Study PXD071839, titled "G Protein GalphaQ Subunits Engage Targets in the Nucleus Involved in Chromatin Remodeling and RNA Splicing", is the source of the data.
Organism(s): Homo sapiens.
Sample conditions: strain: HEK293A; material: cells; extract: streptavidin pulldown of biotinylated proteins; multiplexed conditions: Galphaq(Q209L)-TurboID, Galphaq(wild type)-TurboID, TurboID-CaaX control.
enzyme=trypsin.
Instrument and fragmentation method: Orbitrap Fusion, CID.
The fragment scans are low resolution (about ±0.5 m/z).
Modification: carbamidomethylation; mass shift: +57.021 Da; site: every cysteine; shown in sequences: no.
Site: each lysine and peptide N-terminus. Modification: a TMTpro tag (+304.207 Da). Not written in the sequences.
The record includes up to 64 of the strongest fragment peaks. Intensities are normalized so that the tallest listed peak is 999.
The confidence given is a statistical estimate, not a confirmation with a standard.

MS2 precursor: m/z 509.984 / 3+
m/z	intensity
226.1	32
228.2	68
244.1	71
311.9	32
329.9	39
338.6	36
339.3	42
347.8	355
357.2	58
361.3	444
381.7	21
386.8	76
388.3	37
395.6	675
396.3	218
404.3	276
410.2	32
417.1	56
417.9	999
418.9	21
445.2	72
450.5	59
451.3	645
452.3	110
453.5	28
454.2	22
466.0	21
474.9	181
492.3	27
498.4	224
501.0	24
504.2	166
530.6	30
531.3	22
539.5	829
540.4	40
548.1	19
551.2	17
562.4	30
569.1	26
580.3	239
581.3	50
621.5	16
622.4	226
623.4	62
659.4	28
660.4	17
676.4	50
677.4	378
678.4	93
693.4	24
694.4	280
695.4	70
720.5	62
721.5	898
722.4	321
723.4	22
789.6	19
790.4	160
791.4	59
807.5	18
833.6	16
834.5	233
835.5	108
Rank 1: VFAVLNEK, firm, 99%
PTMs: only the fixed ones | Elemental formula: C59[13C]14H120N12[15N]4O18 | From protein: Thyroid receptor-interacting protein 11 (TRIP11, Q15643) | Protein's organism: Homo sapiens | Observed mass: 1526.930 Da | Residues whose order the peaks leave open: V1-A3
Assignments:
y3++	347.8
b4++	361.3
b1+ or y4++	404.3
b5++	417.9
y1+	451.3
y1+ M+1	452.3
b6++	474.9
p-H2O+++	504.2
b7++	539.5
y2+	580.3
y2+ M+1	581.3
b3+	622.4
b3+ M+1	623.4
y3-H2O+	676.4
y3-NH3+	677.4
y3-NH3+ M+1	678.4
y3+	694.4
y3+ M+1	695.4
b4+	721.5
b4+ M+1	722.4
y4-NH3+	790.4
y4-NH3+ M+1	791.4
y4+	807.5
b5+	834.5
b5+ M+1	835.5